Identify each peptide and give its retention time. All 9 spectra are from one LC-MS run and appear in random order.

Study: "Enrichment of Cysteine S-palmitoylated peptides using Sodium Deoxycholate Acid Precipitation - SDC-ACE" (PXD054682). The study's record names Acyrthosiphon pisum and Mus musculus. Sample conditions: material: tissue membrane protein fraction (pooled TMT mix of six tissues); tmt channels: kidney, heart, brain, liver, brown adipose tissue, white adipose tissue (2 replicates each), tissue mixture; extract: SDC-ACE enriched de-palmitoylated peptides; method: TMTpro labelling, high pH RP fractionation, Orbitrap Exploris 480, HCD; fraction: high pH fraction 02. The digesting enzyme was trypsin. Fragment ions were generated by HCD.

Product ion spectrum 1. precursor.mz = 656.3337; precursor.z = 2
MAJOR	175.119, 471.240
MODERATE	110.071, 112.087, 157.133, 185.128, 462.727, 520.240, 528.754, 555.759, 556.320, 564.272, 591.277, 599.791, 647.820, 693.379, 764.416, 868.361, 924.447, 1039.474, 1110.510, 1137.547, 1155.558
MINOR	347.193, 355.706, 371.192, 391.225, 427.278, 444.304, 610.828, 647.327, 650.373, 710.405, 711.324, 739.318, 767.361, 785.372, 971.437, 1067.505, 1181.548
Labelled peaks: [(110.071, "imm(H)"), (112.087, "imm(R-NH3)"), (157.133, "a2"), (175.119, "y1"), (185.128, "b2"), (347.193, "y5-NH3++"), (355.706, "y5++"), (371.192, "b4"), (391.225, "y6++"), (427.278, "y3-NH3"), (444.304, "y3"), (462.727, "y7-NH3++"), (471.240, "y7++"), (520.240, "y8-NH3++"), (528.754, "y8++"), (555.759, "y9-NH3++"), (556.320, "y4-NH3"), (564.272, "y9++"), (591.277, "y10-NH3++"), (599.791, "y10++"), (647.327, "prec-H2O++"), (647.820, "prec-NH3++"), (693.379, "y5-NH3"), (710.405, "y5"), (711.324, "a7"), (739.318, "b7"), (764.416, "y6-NH3"), (868.361, "b8"), (924.447, "y7-NH3"), (1039.474, "y8-NH3"), (1110.510, "y9-NH3"), (1137.547, "b10"), (1181.548, "y10-NH3")]
Proposed peptides:
  LAADC(cam)AHELRR: near certain, 99%
Recorded at 27.0 min

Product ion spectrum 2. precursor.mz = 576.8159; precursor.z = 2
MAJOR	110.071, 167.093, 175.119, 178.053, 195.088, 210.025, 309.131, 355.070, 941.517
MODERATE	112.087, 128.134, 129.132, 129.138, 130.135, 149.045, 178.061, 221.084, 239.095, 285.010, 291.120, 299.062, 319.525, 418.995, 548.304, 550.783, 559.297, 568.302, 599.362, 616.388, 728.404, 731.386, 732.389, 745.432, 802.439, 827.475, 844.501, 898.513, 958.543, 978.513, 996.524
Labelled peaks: [(110.071, "imm(H)"), (112.087, "imm(R-NH3)"), (167.093, "a2"), (175.119, "y1"), (195.088, "b2"), (291.120, "b3-H2O"), (309.131, "b3"), (548.304, "y9++"), (568.302, "prec-NH3++"), (599.362, "y5-NH3"), (616.388, "y5"), (728.404, "y6-NH3"), (745.432, "y6"), (827.475, "y7-NH3"), (844.501, "y7"), (941.517, "y8-NH3"), (958.543, "y8"), (978.513, "b9")]
Proposed peptides:
  GHNVETALRR: near certain, 99%
Recorded at 22.7 min

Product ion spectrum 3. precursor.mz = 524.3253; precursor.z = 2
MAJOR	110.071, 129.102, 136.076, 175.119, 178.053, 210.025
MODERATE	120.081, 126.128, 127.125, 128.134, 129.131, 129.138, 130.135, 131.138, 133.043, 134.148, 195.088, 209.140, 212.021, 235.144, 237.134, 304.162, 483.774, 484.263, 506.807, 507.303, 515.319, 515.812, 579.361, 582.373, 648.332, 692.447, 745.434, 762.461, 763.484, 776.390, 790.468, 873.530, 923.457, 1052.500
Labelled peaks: [(136.076, "imm(Y)"), (175.119, "y1"), (515.319, "prec-H2O++"), (515.812, "prec-NH3++"), (579.361, "y4"), (582.373, "b5"), (692.447, "y5"), (745.434, "b6"), (763.484, "y6"), (873.530, "b7")]
Proposed peptides:
  QRAILYKR: near certain, 99%
Recorded at 22.5 min

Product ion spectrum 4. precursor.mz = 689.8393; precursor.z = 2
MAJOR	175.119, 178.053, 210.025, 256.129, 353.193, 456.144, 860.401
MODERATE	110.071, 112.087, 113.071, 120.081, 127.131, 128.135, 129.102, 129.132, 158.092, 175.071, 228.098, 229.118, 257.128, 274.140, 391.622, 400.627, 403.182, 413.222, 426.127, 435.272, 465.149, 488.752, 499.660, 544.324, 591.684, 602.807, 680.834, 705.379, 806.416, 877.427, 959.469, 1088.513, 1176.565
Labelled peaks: [(112.087, "imm(R-NH3)"), (158.092, "y1-NH3"), (175.071, "b2"), (175.119, "y1"), (256.129, "b3-H2O"), (274.140, "b3"), (403.182, "b4"), (488.752, "y8++"), (602.807, "y10++"), (680.834, "prec-H2O++"), (705.379, "y5"), (860.401, "y7-NH3"), (877.427, "y7"), (959.469, "y8-NH3"), (1088.513, "y9-NH3")]
Proposed peptides:
  SSVEVGDTRSWR: near certain, 99%
Recorded at 39.8 min

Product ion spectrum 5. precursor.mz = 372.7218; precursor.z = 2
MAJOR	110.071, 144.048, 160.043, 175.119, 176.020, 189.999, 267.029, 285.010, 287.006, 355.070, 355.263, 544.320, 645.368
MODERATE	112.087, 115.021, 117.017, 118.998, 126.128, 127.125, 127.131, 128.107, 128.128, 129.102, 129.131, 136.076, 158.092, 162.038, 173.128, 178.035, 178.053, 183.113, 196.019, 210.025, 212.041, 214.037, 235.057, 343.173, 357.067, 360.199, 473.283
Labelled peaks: [(112.087, "imm(R-NH3)"), (158.092, "y1-NH3"), (173.128, "a2"), (175.119, "y1"), (183.113, "b2-H2O"), (343.173, "y3-NH3"), (360.199, "y3"), (473.283, "y4"), (544.320, "y5"), (645.368, "y6")]
Proposed peptides:
  VTAINAR: near certain, 99%
Recorded at 23.4 min

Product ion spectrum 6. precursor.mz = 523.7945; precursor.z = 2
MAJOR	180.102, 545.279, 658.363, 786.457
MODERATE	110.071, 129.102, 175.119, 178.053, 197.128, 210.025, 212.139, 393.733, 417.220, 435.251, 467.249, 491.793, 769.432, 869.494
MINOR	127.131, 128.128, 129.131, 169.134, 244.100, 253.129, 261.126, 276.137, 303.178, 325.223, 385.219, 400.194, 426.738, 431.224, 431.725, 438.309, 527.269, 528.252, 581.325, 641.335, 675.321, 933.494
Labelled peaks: [(175.119, "y1"), (197.128, "b2-CH4SO"), (261.126, "b2"), (276.137, "int(M(ox)K)"), (303.178, "y2"), (325.223, "b3-CH4SO"), (385.219, "y6-NH3++"), (393.733, "y6++"), (400.194, "y3-NH3"), (417.220, "y3"), (435.251, "y7-CH4SO++"), (438.309, "b4-CH4SO"), (467.249, "y7++"), (491.793, "prec-CH4SO++"), (527.269, "y4-H2O"), (528.252, "y4-NH3"), (545.279, "y4"), (641.335, "y5-NH3"), (658.363, "y5"), (769.432, "y6-NH3"), (786.457, "y6"), (869.494, "y7-CH4SO"), (933.494, "y7")]
Proposed peptides:
  LM(ox)KLQNQR: near certain, 99%
Recorded at 17.8 min

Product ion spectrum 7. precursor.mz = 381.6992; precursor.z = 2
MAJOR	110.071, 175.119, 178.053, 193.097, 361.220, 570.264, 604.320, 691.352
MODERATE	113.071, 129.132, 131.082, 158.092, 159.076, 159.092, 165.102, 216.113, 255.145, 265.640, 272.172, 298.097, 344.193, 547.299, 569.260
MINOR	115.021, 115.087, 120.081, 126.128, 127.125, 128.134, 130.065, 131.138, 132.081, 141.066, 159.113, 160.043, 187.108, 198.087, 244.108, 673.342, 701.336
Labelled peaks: [(131.082, "a2"), (141.066, "b2-H2O"), (158.092, "y1-NH3"), (159.076, "b2"), (159.092, "imm(W)"), (159.113, "int(SV-CO)"), (175.119, "y1"), (187.108, "int(SV)"), (198.087, "b3-H2O"), (216.113, "int(GW-CO)"), (244.108, "int(GW)"), (265.640, "y4-NH3++"), (344.193, "y3-NH3"), (361.220, "y3"), (547.299, "y4"), (570.264, "b6-H2O"), (604.320, "y5"), (673.342, "y6-H2O"), (691.352, "y6")]
Proposed peptides:
  ASGWSVR: near certain, 98%
Recorded at 33.9 min

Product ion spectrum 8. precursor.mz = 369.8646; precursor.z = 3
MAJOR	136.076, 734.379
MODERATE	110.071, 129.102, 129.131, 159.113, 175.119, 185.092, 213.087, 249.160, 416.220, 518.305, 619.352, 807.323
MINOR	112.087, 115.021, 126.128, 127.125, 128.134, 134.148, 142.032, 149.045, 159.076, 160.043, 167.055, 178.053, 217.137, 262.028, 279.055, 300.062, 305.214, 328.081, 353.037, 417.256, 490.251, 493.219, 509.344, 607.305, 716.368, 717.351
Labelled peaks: [(112.087, "imm(R-NH3)"), (136.076, "imm(Y)"), (175.119, "y1"), (185.092, "int(PD-CO)"), (213.087, "int(PD)"), (249.160, "a2"), (416.220, "y7++"), (417.256, "y3"), (518.305, "y4"), (619.352, "y5"), (716.368, "y6-H2O"), (717.351, "y6-NH3"), (734.379, "y6")]
Proposed peptides:
  LYPDTTNKR: near certain, 99%
Recorded at 22.8 min

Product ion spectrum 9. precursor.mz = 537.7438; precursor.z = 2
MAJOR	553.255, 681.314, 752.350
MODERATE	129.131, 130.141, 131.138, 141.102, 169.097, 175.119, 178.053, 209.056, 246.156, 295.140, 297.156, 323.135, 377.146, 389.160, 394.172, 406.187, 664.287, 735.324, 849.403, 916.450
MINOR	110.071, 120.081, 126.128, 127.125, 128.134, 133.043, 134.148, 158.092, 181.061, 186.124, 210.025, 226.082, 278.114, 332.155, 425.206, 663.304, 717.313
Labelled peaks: [(120.081, "imm(F)"), (133.043, "imm(C(cam))"), (141.102, "int(PA-CO)"), (158.092, "y1-NH3"), (169.097, "int(PA)"), (175.119, "y1"), (209.056, "b2-NH3"), (226.082, "b2"), (246.156, "y2"), (295.140, "a3"), (297.156, "int(PAQ)"), (323.135, "b3"), (377.146, "b4-NH3"), (389.160, "y3-NH3"), (394.172, "b4"), (406.187, "y3"), (425.206, "y7++"), (553.255, "y4"), (664.287, "y5-NH3"), (681.314, "y5"), (735.324, "y6-NH3"), (752.350, "y6"), (849.403, "y7")]
Proposed peptides:
  (pyro)-QNPAQFC(cam)AR: near certain, 99%
Recorded at 47.4 min